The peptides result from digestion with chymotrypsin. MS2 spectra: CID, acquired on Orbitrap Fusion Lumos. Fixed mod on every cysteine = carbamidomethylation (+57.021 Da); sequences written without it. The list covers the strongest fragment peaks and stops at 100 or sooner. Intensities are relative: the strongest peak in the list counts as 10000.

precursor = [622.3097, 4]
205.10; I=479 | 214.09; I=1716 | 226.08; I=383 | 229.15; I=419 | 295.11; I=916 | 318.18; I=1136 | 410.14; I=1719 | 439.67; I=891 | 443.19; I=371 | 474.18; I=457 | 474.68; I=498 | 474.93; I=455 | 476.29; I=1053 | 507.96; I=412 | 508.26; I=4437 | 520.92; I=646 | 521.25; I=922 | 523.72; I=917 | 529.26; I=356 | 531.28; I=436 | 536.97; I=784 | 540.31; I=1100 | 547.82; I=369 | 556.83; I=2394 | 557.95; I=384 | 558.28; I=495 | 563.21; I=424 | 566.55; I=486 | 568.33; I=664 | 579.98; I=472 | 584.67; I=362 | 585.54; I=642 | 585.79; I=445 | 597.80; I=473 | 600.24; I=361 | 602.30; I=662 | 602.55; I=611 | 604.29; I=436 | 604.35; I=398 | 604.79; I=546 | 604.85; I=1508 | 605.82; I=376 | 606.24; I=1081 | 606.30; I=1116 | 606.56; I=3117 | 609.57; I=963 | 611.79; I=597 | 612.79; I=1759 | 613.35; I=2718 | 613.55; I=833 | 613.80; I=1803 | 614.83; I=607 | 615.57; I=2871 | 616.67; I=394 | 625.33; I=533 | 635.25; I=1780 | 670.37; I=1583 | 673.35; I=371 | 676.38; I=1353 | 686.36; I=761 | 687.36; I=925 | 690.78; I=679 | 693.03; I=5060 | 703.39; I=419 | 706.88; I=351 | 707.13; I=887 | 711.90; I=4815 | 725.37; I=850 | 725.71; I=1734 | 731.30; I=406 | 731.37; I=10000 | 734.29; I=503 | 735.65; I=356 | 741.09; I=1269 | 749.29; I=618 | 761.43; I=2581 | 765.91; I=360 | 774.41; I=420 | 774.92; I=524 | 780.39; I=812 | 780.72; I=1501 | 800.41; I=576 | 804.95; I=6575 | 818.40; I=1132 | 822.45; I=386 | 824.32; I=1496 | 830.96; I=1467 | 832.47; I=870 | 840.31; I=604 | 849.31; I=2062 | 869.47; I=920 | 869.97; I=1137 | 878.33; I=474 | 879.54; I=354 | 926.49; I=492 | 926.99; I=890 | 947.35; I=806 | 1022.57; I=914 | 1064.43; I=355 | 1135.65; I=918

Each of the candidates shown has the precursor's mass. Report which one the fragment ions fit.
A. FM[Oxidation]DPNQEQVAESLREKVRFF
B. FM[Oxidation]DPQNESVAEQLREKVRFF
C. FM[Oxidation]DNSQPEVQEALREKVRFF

Answer: B (FM[Oxidation]DPQNESVAEQLREKVRFF). Totals of matched b and y ions: 14 for A, 21 for B and 13 for C.

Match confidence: firm
Explained peaks: 295.11 = b2 | 410.14 = b3 | 474.93 = y11+++ | 507.96 = y12+++ | 536.97 = y13+++ | 547.82 = y8++ | 568.33 = y4 | 579.98 = y14+++ | 585.54 = y19++++ | 585.79 = y19++++ M+1 | 606.30 = precursor-CH4SO++++ | 606.56 = precursor-CH4SO++++ M+1 | 635.25 = b5 | 676.38 = y10++ | 693.03 = y17+++ | 711.90 = y11++ | 731.37 = y18+++ | 749.29 = b6 | 761.43 = y12++ | 780.39 = y19+++ | 780.72 = y19+++ M+1 | 804.95 = y13++ | 869.47 = y14++ | 869.97 = y14++ M+1 | 878.33 = b7 | 926.49 = y15++ | 926.99 = y15++ M+1 | 947.35 = b8-H2O | 1064.43 = b9